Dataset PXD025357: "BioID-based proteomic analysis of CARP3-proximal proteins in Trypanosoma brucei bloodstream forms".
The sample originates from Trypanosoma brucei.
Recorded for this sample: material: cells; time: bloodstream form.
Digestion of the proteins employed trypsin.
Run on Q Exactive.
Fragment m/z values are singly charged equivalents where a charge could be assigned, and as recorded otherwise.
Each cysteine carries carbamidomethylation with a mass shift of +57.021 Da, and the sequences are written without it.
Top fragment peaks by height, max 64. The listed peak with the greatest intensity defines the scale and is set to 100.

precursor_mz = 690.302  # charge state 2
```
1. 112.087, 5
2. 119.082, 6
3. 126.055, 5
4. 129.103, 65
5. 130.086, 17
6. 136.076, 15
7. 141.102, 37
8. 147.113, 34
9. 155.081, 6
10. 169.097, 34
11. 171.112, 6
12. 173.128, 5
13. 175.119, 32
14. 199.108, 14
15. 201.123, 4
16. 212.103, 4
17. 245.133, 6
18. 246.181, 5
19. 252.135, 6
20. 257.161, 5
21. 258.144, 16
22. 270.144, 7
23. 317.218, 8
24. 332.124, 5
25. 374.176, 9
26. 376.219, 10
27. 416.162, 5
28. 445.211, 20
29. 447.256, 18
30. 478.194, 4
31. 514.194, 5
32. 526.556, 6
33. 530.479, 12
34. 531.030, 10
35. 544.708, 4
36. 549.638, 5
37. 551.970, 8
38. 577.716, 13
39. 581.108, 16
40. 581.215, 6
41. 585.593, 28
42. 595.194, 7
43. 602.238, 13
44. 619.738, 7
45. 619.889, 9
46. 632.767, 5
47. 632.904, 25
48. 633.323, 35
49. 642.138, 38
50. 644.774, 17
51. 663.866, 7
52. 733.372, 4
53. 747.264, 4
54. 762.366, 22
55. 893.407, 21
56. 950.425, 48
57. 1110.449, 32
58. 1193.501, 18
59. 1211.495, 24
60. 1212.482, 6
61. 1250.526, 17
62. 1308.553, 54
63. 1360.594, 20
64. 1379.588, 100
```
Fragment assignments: 147.113 [y1] | 376.219 [y3] | 447.256 [y4] | 633.323 [y6] | 762.366 [y7] | 893.407 [y8] | 950.425 [y9] | 1110.449 [y10] | 1211.495 [y11] | 1308.553 [y12] | 169.097 [b2] | 270.144 [b3] | 129.103 [y1-H2O] | 130.086 [y1-NH3] | 257.161 [y2-H2O] | 258.144 [y2-NH3] | 1193.501 [y11-H2O] | 252.135 [b3-H2O] | 141.102 [a2] | 1379.588 [parent] | 171.112 [int(PT-CO)] | 199.108 [int(PT)] | 416.162 [int(PTCG)]
ID: APTCGMEGEATQK (99%)
Mods: only the fixed ones; Explained intensity: 59%; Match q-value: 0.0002; Protein: Metaxin glutathione S-transferase domain-containing protein (Tb10.70.7770, Q38CI9); Residues: 268-280; Taxon: Trypanosoma brucei; Precursor neutral mass: 1378.589 Da; Stretches of unproven order: G8-E9, T11-Q12